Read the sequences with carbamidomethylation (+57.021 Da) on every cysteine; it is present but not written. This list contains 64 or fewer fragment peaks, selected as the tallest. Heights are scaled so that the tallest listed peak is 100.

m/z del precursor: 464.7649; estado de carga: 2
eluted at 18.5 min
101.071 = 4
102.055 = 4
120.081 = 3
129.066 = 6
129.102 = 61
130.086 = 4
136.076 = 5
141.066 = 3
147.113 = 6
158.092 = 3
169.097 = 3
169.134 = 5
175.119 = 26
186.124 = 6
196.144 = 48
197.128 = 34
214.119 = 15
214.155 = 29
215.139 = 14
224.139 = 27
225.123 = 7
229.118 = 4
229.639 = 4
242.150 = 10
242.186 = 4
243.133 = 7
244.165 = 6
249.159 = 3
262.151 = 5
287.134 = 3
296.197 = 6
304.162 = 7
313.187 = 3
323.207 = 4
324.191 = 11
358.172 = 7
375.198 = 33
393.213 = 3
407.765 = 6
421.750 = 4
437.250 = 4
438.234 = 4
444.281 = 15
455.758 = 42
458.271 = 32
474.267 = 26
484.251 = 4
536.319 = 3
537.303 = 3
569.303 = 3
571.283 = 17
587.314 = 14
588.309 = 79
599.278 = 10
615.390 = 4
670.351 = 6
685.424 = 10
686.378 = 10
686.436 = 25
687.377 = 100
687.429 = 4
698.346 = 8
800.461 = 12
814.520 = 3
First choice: QLVNVAER
ID confidence: very high, 99%
PTMs: none | Precursor error: +1.6 ppm | Bond coverage: 7 of 7 | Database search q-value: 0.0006 | Protein: Collagen alpha-6(VI) chain (COL6A6, A6NMZ7) | Location: 1374-1381
Ion assignments:
  101.071 a1
  102.055 Imm-E
  158.092 y1-NH3
  175.119 y1
  186.124 int. VN-CO
  214.119 int. VN
  214.155 a2
  224.139 b2-H2O
  225.123 b2-NH3
  242.150 b2
  287.134 y2-NH3
  304.162 y2
  313.187 int. VNV
  323.207 b3-H2O
  324.191 b3-NH3
  358.172 y3-NH3
  375.198 y3
  437.250 b4-H2O
  438.234 b4-NH3
  455.758 precursor-H2O 2+
  474.267 y4
  536.319 b5-H2O
  537.303 b5-NH3
  571.283 y5-NH3
  588.309 y5
  670.351 y6-NH3
  687.377 y6
  800.461 y7

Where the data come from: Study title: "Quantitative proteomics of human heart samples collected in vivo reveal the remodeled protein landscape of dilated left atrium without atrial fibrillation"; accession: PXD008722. The sample derives from Homo sapiens. Conditions of this sample: material: right atrium biopsy; clinical group: mitral valve regurgitation; fraction: 9. The peptides result from digestion with trypsin. Data were collected with HCD fragmentation on Q Exactive.